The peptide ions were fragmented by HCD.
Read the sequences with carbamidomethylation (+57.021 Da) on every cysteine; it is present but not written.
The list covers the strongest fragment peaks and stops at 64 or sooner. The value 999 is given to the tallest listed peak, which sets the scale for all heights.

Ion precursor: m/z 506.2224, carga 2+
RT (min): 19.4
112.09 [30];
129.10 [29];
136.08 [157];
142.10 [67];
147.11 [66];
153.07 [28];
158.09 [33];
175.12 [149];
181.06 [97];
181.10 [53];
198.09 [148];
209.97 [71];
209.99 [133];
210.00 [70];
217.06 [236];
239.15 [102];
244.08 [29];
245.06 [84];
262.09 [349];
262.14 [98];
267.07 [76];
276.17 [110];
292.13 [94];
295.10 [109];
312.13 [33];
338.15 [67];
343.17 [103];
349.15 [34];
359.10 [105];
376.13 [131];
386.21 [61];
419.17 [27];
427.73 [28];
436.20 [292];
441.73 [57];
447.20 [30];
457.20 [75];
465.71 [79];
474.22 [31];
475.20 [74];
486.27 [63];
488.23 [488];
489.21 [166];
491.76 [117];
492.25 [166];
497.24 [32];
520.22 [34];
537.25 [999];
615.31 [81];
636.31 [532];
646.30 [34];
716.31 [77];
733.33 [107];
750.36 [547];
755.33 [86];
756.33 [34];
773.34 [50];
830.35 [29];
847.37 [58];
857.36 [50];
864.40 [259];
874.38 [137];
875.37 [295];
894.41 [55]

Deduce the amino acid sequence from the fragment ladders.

The precursor at m/z 506.2224 with charge 2+ has a neutral mass of 1010.430 Da.

y ladder from the C-terminus, baseline water + proton = 19.018:
y1 175.12: +156.10 = R
y2 276.17: +101.05 = T
y3 436.20: +160.03 = C(+57.02)
y4 537.25: +101.05 = T
y5 636.31: +99.06 = V
y6 750.36: +114.05 = N
y7 864.40: +114.04 = N
The last y ion falls 147.04 short of MH+, which corresponds to M(+15.99)

b series, N-terminal end first, starting from the mass of a proton (1.007):
b2 262.09: +261.08 = possibly C(+57.02) + T, or M(+15.99) + N (order not shown)
b3 376.13: +114.04 = N
b4 475.20: +99.07 = V

So the match is M(+15.99)NNVTCTR, and its mass works out to 1010.427 Da.

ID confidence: very high
Matched peaks:
- imm R-NH3, 112.09
- y1-NH3, 158.09
- y1, 175.12
- b2-CH4SO, 198.09
- b2-H2O, 244.08
- b2-NH3, 245.06
- b2, 262.09
- y2, 276.17
- b3-CH4SO, 312.13
- b3-NH3, 359.10
- b3, 376.13
- y3-NH3, 419.17
- y3, 436.20
- a4, 447.20
- p-CH4SO^2, 474.22
- b4, 475.20
- y4-NH3, 520.22
- y4, 537.25
- y5, 636.31
- y6-NH3, 733.33
- y6, 750.36
- y7-NH3, 847.37
- y7, 864.40